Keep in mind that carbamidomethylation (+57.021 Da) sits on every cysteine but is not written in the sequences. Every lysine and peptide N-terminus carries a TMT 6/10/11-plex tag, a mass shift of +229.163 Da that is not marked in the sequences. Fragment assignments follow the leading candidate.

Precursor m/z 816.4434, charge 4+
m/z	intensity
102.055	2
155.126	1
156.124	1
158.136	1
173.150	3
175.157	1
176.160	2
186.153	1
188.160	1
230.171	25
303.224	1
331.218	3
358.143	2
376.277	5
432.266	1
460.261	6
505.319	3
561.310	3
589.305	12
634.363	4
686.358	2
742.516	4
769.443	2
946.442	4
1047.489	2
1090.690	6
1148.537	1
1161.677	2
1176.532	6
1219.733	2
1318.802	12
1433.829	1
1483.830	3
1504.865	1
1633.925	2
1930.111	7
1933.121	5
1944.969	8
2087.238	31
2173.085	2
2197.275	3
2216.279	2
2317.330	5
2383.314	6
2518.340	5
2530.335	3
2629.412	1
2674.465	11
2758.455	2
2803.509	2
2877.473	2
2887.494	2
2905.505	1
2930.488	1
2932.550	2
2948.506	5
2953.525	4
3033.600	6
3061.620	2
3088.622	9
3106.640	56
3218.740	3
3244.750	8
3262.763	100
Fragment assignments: y1 +K = 376.277, y2 +E = 505.319, y3 +E = 634.363, y5 +KV = 1090.690, y6 +E = 1219.733, y7 +V = 1318.802, y8 +D = 1433.829, y9 +A = 1504.865, y13 = 2087.238, y14 +E = 2216.279, y15 +T = 2317.330, y18 +PME = 2674.465, y19 +E = 2803.509, y20 +E = 2932.550, b1 +T = 331.218, b2 +E = 460.261, b3 +E = 589.305, b4 +P = 686.358, b6 +ME = 946.442, b7 +T = 1047.489, b8 +E = 1176.532, b14 = 1944.969, b16 +VE = 2173.085, b17 +K = 2530.335, b18 +V = 2629.412, b19 +E = 2758.455, b20 +E = 2887.494, a1 = 303.224, a2 = 432.266, a3 = 561.310, a8 = 1148.537, prec = 3262.763, internal-EPM = 358.143, internal-PKGAAD = 769.443, imm. E = 102.055, cleaved tag = 230.171
Rank 1: TEEPMETEPKGAADVEKVEEK (near certain, 99%)
Modified residues: only the fixed ones; Error: -0.5 ppm; Bonds covered: 16 of 20; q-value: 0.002; Protein: Chromodomain-helicase-DNA-binding protein 4 (CHD4, Q14839); Location: 1627-1647; Order not fixed by the main ion series: M5-E6, P9-A12

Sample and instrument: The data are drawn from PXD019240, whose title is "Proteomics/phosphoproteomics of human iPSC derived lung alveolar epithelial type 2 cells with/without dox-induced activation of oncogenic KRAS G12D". Species: Homo sapiens. The digestion used trypsin. Measurements were performed with Q Exactive HF-X as the instrument. Charge deconvolution was applied to those fragments whose charge was readable.